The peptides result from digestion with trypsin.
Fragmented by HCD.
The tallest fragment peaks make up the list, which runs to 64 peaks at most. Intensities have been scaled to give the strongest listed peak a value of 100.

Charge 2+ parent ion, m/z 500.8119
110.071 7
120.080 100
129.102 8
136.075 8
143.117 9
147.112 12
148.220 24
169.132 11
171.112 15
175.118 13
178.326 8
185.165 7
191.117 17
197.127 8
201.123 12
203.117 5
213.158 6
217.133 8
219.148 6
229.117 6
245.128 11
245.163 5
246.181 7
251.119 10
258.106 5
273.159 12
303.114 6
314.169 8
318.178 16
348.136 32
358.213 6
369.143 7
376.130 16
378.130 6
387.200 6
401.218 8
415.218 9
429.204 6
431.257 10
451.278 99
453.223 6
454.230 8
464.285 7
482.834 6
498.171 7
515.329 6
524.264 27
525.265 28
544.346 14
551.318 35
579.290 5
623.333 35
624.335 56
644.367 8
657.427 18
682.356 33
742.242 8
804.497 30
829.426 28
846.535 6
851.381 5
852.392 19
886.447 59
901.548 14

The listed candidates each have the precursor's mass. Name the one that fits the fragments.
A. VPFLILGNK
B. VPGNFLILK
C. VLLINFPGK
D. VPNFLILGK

Best fit: A
Match counts for b and y ions: 9 for A, 5 for B, 4 for C and 5 for D.

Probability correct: 0.99
Labelled peaks: 120.080: immonium F; 129.102: y1-H2O; 147.112: y1; 169.132: a2; 197.127: b2; 318.178: y3; 358.213: internal-PFL; 431.257: y4; 451.278: y8^2; 544.346: y5; 657.427: y6; 804.497: y7; 901.548: y8